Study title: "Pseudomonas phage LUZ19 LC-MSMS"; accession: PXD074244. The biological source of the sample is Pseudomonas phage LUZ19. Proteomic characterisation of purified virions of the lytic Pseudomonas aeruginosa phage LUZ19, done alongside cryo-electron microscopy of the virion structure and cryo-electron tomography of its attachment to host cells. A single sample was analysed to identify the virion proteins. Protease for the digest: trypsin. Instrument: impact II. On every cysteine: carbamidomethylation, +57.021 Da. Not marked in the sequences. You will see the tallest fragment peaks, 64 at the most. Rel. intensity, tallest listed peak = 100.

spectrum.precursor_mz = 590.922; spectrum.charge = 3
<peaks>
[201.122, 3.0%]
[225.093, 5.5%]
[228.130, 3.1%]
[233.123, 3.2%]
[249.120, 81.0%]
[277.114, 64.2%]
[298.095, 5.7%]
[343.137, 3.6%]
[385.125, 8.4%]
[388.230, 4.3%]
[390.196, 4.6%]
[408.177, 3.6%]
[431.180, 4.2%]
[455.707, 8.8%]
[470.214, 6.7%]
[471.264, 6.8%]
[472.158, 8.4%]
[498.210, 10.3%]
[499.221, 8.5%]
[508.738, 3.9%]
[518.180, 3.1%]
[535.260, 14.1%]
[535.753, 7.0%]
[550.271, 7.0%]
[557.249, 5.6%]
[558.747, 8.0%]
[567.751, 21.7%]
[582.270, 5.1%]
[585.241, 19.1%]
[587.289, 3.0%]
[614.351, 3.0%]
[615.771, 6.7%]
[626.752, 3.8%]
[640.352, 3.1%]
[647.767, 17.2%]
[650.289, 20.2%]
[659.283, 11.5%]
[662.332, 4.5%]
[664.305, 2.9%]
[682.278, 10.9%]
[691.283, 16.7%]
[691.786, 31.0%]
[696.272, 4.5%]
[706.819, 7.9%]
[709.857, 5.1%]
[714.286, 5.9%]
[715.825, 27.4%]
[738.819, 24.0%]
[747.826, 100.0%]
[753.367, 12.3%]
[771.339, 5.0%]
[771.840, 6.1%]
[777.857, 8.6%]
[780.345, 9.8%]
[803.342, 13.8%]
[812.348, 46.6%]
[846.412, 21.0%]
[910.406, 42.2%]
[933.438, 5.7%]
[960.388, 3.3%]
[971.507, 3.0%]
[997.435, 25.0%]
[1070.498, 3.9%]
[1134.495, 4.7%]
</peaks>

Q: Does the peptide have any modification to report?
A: Yes, this peptide has oxidation on M11.

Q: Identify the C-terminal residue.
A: Arginine (R).

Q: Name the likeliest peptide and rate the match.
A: FELSCHSPYDM[Oxidation]NVR
P(correct): 99%

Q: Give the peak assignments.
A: y12 2+ (747.826); a2 (249.120); b2 (277.114); y13 2+ (812.348); y7 (910.406); y12-CH4SO 2+ (715.825); y8 (997.435); y12-H2O 2+ (738.819); y9 2+ (567.751); y7-CH4SO (846.412); y5 (650.289); parent-NH3 3+ (585.241); y10 2+ (647.767); y11 2+ (691.283); y4 (535.260); y13-H2O 2+ (803.342); y11-CH4SO 2+ (659.283); y11-H2O 2+ (682.278); internal LSCH (498.210); y13-CH4SO 2+ (780.345); y7 2+ (455.707); y8 2+ (499.221); internal SCHS (472.158); internal SCH (385.125); y9-H2O 2+ (558.747); y9-CH4SO 2+ (535.753); y4-CH4SO (471.264); y10-CH4SO 2+ (615.771); internal CH (298.095); y8-CH4SO (933.438); y9 (1134.495); y3 (388.230); b7 2+ (431.180); y9-CH4SO (1070.498); internal LS (201.122)

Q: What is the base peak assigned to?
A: The ion at m/z 747.826 is y12 2+, corresponding to the last 12 residues (LSCHSPYDMNVR), charge 2+.

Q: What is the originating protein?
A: Tail tubular protein B (gp34, A9J7C0), residues 798 to 811.

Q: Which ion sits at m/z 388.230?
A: m/z 388.230, ion y3, the last 3 residues (NVR), charge 1+.